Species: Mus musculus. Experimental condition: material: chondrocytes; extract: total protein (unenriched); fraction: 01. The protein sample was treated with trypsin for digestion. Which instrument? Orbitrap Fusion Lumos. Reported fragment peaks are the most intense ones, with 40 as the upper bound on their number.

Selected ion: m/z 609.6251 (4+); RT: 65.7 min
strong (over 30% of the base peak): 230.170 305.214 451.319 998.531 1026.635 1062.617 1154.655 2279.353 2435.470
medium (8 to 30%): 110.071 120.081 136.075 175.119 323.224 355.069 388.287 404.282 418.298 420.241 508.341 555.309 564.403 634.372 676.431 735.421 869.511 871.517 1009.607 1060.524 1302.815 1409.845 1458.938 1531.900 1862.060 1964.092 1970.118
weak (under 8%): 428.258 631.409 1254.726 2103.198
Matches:
1. (+304.21)-LSEITEK(+304.21)PPRPQK(+304.21) [secure]
Monoisotopic mass: 2434.4729 Da
Error: -0.7 ppm
Intensity explained: 26%
Bond coverage: 6 of 12
Protein's organism: Mus musculus
Annotated peaks:
- prec, 2435.470
- y1, 451.319
- tag ion, 305.214
- y6, 1026.635
- b3, 634.372
- b1, 418.298
- b10-H2O^2, 871.517
- y3, 676.431
- y7, 1458.938
- b7, 1409.845